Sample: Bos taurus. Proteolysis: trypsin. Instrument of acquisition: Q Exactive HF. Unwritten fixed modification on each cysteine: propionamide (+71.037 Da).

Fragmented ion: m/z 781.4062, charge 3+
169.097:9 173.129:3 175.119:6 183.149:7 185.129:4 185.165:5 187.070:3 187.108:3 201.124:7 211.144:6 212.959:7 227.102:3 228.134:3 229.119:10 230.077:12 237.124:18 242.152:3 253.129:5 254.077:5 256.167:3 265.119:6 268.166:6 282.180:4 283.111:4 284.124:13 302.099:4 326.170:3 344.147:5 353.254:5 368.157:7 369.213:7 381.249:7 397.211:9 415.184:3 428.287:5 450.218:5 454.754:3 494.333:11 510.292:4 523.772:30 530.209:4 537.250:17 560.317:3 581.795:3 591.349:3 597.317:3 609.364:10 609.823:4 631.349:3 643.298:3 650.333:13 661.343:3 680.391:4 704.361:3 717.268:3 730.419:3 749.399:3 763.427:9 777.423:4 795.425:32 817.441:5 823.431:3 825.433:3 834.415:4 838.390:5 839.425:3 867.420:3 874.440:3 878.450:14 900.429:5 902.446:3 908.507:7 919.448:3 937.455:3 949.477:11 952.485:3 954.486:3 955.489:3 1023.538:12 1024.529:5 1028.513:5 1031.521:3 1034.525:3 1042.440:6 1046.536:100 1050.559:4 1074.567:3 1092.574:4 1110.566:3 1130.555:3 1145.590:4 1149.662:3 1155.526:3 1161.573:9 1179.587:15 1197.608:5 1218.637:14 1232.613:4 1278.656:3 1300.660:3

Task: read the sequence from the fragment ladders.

In neutral form, the 3+ precursor at m/z 781.4062 has a mass of 2341.197 Da.

y series, C-terminal residue first, counted from water plus a proton (19.018):
y(n) 450.218: +431.200 = a gap that this step does not resolve
y(n) 537.250: +87.032 = S
y(n) 650.333: +113.083 = L/I
y(n) 763.427: +113.094 = L/I
y(n) 878.450: +115.023 = D
y(n) 949.477: +71.027 = A
y(n) 1046.536: +97.059 = P
y(n) 1145.590: +99.054 = V
y(n) 1232.613: +87.023 = S
How far from the last y ion to MH+? 1109.59 = a gap that this step does not resolve

Stepping through the b ions from the N-terminus, beginning from a proton (1.007):
b2 211.144: +210.137 = a gap that could be L/I + P
b3 268.166: +57.022 = G
b4 381.249: +113.083 = L/I
b5 494.333: +113.084 = L/I
b6 609.364: +115.031 = D
b7 680.391: +71.027 = A
b8 795.425: +115.034 = D
b9 908.507: +113.082 = L/I
b10 1023.538: +115.031 = D
b11 1110.566: +87.028 = S
b12 1197.608: +87.042 = S

Reading, N- to C-terminus: {210.137}GLLDADLDSSVPADLLS{431.200} (unresolved stretches are given as masses). L is written for L/I.

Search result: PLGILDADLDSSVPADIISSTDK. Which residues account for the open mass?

210.137 Da is PL, whose residues add up to 210.137.
431.200 Da is STDK, whose residues add up to 431.202.
Peptide mass: 2341.190 Da (calculated).

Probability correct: 99%
Marked peaks: y10 at 1046.536; b8 at 795.425; y10++ at 523.772; y5 at 537.250; b12-H2O at 1179.587; y8 at 878.450; internal PAD at 284.124; y6 at 650.333; b10 at 1023.538; b5 at 494.333; y9 at 949.477; internal LD at 229.119; b6 at 609.364; y7 at 763.427; internal PA at 169.097; b9 at 908.507; a2 at 183.149; b4 at 381.249; internal IS at 201.124; b3 at 268.166; b2 at 211.144; y10-H2O at 1028.513; b12 at 1197.608; internal DLD at 344.147; a4 at 353.254; y4 at 450.218; internal PADII at 510.292; b11-H2O at 1092.574; y11 at 1145.590; y12 at 1232.613; b8-H2O at 777.423; internal DAD at 302.099; b7 at 680.391; b11 at 1110.566; internal LDAD at 415.184; internal IS-CO at 173.129; y17++ at 867.420; internal SV at 187.108; b13-H2O at 1278.656; internal DA at 187.070; b6-H2O at 591.349